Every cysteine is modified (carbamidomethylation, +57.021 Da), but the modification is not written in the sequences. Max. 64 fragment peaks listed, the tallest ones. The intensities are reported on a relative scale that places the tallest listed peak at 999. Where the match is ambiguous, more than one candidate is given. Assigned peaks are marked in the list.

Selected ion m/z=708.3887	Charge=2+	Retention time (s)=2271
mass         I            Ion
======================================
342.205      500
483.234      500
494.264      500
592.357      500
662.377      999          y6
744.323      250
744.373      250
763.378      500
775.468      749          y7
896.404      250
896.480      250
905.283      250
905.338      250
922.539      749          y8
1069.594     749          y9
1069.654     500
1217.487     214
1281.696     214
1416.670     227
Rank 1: FAQFFIAPLFSK
Match probability: 0.90
Competing matches: n/a
Modified residues: none
Chemical formula: C73H102N14O15
Precursor mass error: -1.5 ppm
Neutral mass: 1414.763 Da
Residues whose order the peaks leave open: F1-Q3, A7-K12

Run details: Conditions of this sample: organism: Schwanniomyces etchellsii; strain: CECT 11406; material: yeast cells. The peptides come from proteins digested with trypsin. The measurements were made on TripleTOF 6600+.